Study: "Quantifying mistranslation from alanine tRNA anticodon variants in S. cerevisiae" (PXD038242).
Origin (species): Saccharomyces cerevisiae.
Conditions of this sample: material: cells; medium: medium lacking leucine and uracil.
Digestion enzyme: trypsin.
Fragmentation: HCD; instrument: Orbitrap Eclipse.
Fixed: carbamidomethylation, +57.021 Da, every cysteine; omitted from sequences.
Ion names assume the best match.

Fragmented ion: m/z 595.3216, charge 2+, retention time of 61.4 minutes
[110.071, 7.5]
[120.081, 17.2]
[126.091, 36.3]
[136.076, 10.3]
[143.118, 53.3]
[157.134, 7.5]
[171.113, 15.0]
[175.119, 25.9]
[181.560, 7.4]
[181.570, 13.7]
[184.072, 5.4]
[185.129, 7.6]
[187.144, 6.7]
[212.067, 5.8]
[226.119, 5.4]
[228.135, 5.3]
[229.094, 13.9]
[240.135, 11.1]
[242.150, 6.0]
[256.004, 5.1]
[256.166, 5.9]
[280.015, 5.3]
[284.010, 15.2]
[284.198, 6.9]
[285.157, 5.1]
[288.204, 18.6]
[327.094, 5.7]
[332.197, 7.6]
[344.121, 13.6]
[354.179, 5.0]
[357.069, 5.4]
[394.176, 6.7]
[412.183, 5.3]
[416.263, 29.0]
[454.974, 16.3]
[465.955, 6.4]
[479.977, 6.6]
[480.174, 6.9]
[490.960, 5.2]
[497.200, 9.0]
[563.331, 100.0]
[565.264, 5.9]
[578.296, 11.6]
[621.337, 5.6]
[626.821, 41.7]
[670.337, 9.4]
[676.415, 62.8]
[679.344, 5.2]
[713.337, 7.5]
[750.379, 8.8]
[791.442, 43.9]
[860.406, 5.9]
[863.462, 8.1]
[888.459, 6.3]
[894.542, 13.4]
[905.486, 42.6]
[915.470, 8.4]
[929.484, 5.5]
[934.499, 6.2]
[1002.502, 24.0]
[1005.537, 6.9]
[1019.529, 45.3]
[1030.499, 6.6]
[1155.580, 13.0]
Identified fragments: 175.119: y1+; 288.204: y2+; 416.263: y3+; 563.331: y4+; 676.415: y5+; 791.442: y6+; 905.486: y7+; 1019.529: y8+; 171.113: b2+; 285.157: b3+; 888.459: y7-NH3+; 1002.502: y8-NH3+; 497.200: b5-NH3+; 143.118: a2+; 228.135: int(LN); 229.094: int(NN); 242.150: int(QL); 344.121: int(NND); 120.081: immonium F
Hits:
1) GLNNDIFQLR | 0.99
Modified residues: none; Elemental formula: C52H84N16O16; Mass error: +3.0 ppm; Intensity explained: 57%; Cleavages seen: 8 of 9; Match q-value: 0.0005; Source protein: Elongator complex protein 5 (IKI1, P38874); Location: 196-205; Observed mass: 1188.629 Da; Residues whose order the peaks leave open: G1-L2